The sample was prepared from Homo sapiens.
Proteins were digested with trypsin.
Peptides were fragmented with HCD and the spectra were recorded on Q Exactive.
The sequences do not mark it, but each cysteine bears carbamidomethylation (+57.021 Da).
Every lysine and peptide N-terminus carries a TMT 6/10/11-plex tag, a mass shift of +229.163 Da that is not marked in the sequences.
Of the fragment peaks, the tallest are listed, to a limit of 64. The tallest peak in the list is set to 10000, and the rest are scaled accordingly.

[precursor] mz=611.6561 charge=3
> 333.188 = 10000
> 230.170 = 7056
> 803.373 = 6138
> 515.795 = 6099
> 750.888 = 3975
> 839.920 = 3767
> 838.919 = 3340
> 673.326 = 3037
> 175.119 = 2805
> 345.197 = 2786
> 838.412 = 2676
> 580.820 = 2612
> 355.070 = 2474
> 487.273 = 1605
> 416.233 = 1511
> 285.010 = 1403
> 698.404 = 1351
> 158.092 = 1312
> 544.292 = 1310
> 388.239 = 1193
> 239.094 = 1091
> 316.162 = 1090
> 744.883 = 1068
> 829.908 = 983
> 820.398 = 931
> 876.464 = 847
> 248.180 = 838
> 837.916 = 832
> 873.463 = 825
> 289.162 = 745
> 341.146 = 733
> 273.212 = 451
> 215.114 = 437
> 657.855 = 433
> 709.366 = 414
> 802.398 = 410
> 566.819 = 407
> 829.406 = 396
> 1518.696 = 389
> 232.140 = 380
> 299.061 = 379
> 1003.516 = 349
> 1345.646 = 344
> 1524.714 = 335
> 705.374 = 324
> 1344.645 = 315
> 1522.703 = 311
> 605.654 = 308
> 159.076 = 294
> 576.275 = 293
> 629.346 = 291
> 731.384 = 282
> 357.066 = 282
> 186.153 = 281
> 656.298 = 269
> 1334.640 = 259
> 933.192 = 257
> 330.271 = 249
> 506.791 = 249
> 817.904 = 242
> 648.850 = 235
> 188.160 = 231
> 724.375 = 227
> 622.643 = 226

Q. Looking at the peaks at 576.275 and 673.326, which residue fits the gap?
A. Observed difference: 97.051. Matching residue: proline (P). Residue mass: 97.053.

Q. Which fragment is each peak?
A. y(1) at 175.119 | y(2) at 232.140 | y(3) at 333.188 | y(6) at 576.275 | y(7) at 673.326 | y(8) 2+ at 515.795 | y(13) 2+ at 709.366 | y(14) 2+ at 744.883 | b(1) at 345.197 | b(2) at 416.233 | b(3) at 487.273 | b(4) at 544.292 | b(7) at 803.373 | b(8) 2+ at 580.820 | b(9) 2+ at 629.346 | b(10) 2+ at 657.855 | b(12) 2+ at 750.888 | y(1)-NH3 at 158.092 | y(2)-NH3 at 215.114 | y(3)-NH3 at 316.162 | y(7)-NH3 at 656.298 | y(8)-H2O 2+ at 506.791 | b(10)-H2O 2+ at 648.850 | a(2) at 388.239 | p-H2O 3+ at 605.654 | internal-TG at 159.076 | internal-PGAD at 341.146 | whole tag at 230.170

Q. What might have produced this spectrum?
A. DAAGSGDKPGADTGR
Certainty: very high

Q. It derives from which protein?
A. Large ribosomal subunit protein mL53 (MRPL53, Q96EL3), residues 98 to 112.